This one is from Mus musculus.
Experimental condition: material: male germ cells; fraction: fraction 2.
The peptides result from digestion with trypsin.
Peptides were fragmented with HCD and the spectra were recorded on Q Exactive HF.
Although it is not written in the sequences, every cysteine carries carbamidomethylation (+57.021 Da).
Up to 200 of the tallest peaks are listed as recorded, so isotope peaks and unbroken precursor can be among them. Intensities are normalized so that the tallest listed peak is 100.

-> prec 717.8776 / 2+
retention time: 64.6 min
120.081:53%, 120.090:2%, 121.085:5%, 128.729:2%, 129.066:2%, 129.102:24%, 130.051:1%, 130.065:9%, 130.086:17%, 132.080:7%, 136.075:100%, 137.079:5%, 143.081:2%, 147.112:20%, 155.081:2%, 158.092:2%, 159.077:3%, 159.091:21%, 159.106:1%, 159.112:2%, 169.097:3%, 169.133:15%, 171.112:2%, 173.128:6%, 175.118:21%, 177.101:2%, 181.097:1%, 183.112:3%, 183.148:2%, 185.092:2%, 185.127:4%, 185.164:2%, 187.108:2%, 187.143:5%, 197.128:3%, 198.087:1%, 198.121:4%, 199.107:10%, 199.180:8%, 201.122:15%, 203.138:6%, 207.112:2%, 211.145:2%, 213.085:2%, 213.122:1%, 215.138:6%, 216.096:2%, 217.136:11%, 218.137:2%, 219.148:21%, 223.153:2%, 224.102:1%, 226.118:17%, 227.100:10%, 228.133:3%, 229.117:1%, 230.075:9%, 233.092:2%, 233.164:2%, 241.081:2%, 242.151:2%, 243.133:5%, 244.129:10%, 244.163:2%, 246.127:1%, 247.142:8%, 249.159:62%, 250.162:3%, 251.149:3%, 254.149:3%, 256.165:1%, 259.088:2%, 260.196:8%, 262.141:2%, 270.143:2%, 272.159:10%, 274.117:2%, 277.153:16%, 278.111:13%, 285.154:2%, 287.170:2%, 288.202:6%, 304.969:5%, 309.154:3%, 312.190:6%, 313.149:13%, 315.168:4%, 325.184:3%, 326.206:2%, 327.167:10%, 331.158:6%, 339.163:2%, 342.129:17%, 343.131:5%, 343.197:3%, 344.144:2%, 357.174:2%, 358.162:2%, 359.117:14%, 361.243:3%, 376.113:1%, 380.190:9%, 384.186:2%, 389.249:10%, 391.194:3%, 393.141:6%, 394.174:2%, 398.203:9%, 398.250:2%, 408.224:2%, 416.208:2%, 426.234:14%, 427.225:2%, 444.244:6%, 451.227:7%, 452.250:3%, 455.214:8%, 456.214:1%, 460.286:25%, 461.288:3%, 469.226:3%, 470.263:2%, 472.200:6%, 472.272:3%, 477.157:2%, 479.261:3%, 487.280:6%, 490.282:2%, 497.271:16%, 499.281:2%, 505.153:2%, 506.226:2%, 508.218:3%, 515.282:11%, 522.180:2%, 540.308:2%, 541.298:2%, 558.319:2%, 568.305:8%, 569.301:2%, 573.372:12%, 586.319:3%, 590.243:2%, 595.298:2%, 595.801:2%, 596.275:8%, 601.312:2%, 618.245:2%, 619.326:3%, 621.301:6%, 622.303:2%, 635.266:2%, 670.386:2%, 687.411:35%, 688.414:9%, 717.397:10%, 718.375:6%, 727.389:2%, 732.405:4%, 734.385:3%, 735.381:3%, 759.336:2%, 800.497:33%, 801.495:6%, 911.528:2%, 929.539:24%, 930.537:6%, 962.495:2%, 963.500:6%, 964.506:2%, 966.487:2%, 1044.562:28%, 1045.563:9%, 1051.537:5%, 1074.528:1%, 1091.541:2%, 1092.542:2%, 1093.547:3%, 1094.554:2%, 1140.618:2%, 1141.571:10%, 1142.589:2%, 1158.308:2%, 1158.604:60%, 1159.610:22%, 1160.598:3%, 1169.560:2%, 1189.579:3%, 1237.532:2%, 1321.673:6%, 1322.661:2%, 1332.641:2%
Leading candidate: LYNDEINIATLR, 99%
Molecular formula: C63H103N17O21
Calculated monoisotopic mass: 1433.7514 Da
Matched intensity: 45%
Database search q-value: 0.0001
Species: Mus musculus
Neutral mass: 1433.741 Da
Peak identities:
  136.075 Imm-Y
  137.079 Imm-Y 13C
  158.092 y1-17
  175.118 y1
  185.127 int IA
  187.143 int TL-28
  197.128 int TL-18
  215.138 int TL
  228.133 int IN
  230.075 int ND
  243.133 int EI
  249.159 a2
  250.162 a2 13C
  277.153 b2
  278.111 int YN
  288.202 y2
  339.163 int EIN-18
  357.174 int EIN
  358.162 int DEI
  359.117 int NDE
  389.249 y3
  391.194 b3
  393.141 int YND
  460.286 y4
  461.288 y4 13C
  472.200 int NDEI
  506.226 b4
  522.180 int YNDE
  573.372 y5
  618.245 b5-17
  635.266 b5
  670.386 y6-17
  687.411 y6
  688.414 y6 13C
  800.497 y7
  801.495 y7 13C
  911.528 y8-18
  929.539 y8
  930.537 y8 13C
  1044.562 y9
  1045.563 y9 13C
  1141.571 y10-17
  1158.604 y10
  1159.610 y10 13C
  1321.673 y11
Looks chimeric with: IMPEDIIINCSK, charge 2, m/z 716.86; its peaks: y1 147.112, y3 394.174, y4 508.218, y5 621.301, y6 734.385, y8 962.495, y9 1091.541